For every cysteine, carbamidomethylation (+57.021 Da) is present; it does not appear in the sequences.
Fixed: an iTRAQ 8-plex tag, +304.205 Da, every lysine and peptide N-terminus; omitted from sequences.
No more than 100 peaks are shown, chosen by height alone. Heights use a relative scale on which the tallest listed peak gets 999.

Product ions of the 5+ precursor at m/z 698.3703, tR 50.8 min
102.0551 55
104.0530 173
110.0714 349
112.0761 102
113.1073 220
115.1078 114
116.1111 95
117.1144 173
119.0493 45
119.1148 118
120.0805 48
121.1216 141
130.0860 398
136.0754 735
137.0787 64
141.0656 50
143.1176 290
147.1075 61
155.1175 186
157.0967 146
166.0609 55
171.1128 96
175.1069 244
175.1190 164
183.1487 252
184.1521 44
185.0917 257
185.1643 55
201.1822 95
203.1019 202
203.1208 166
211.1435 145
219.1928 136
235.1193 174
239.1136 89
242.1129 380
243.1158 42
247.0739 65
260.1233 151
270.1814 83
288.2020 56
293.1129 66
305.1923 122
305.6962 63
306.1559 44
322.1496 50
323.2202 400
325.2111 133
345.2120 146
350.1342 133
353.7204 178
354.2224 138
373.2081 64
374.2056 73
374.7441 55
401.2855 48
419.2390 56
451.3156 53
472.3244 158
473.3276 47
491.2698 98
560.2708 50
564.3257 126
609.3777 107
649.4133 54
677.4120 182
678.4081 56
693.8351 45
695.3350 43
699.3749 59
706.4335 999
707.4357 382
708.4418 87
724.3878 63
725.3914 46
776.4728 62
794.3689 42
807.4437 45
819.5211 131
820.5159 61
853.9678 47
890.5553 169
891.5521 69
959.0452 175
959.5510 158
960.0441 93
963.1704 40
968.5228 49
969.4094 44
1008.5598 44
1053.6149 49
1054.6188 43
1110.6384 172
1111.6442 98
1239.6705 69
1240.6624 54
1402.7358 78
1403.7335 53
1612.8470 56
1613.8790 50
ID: TTGIVMDSGDGVTHTVPIYEGYALPHAILR (0.99)
Mods: only the fixed ones; Elemental formula: C149[13C]7H247N40[15N]O47S; Theoretical neutral mass: 3486.8124 Da; Precursor error: +0.8 ppm; Explained intensity: 52%; Cleavages seen: 15 of 29
Matched peaks: 175.1190 -> y1, 288.2020 -> y2, 401.2855 -> y3, 472.3244 -> y4, 609.3777 -> y5, 305.1923 -> y5++, 706.4335 -> y6, 353.7204 -> y6++, 819.5211 -> y7, 890.5553 -> y8, 1053.6149 -> y9, 1110.6384 -> y10, 1239.6705 -> y11, 1402.7358 -> y12, 564.3257 -> b3, 677.4120 -> b4, 776.4728 -> b5, 345.2120 -> y6-NH3++, 649.4133 -> a4, 270.1814 -> GIV internal, 306.1559 -> PHA internal, 350.1342 -> YEG internal, 374.2056 -> PIY internal, 419.2390 -> ALPH internal, 560.2708 -> PIYEG internal, 102.0551 -> immonium E, 104.0530 -> immonium M, 110.0714 -> immonium H, 136.0754 -> immonium Y, 113.1073 -> reporter, 115.1078 -> reporter, 116.1111 -> reporter, 117.1144 -> reporter, 119.1148 -> reporter, 121.1216 -> reporter, 137.0787 -> immonium Y 13C, 305.6962 -> y5++ 13C, 354.2224 -> y6++ 13C, 473.3276 -> y4 13C, 707.4357 -> y6 13C, 708.4418 -> y6 13C2, 891.5521 -> y8 13C, 1054.6188 -> y9 13C, 1111.6442 -> y10 13C, 1403.7335 -> y12 13C

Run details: Digest: trypsin. Spectrometer: Q Exactive.